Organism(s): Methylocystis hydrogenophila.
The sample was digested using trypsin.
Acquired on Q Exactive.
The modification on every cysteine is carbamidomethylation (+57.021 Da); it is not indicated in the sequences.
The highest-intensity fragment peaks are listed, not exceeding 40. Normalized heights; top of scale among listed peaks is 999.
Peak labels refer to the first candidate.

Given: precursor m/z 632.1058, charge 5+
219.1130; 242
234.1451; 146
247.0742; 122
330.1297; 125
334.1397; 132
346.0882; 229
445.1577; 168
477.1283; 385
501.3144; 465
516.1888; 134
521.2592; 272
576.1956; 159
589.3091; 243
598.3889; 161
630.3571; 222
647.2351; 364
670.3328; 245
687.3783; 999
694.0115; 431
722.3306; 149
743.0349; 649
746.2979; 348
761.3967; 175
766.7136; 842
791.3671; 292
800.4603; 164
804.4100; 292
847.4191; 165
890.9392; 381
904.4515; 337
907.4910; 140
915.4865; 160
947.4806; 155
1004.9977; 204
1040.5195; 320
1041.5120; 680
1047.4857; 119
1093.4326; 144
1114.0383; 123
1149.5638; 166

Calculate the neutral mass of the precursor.
A neutral mass of 3155.493 Da follows from (m/z − 1.00728) × 5.

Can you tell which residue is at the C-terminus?
K (lysine).

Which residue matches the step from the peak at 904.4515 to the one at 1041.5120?
A residue mass of 137.0589, that of histidine (H), matches the observed gap of 137.0605.

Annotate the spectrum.
* 219.1130 = int(AF)
* 234.1451 = y2
* 247.0742 = int(MD)
* 330.1297 = int(DDV)
* 334.1397 = int(FAD)
* 346.0882 = int(DDD)
* 445.1577 = int(DDDV)
* 477.1283 = int(MDDD)
* 521.2592 = y9++
* 589.3091 = y5
* 647.2351 = b6
* 670.3328 = y18+++
* 694.0115 = y19+++
* 743.0349 = y20+++
* 746.2979 = b7
* 761.3967 = y13++
* 766.7136 = y21+++
* 791.3671 = y7
* 804.4100 = y22+++
* 847.4191 = y15++
* 890.9392 = y16++
* 904.4515 = y8
* 947.4806 = y17++
* 1004.9977 = y18++
* 1040.5195 = y19++
* 1041.5120 = y9
* 1114.0383 = y20++
* 1149.5638 = y21++

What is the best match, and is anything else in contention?
1) AVMDDDVIAFADLSGDRNPIHLSDHFASK: 0.99

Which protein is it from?
(R)-hydratase (LMG27198_02360, A0A9W6GQQ5, Methylocystis echinoides), residues 24 to 52 (shared; other genes: 2).

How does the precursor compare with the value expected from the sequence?
Expected m/z 632.1069; deviation -1.8 ppm.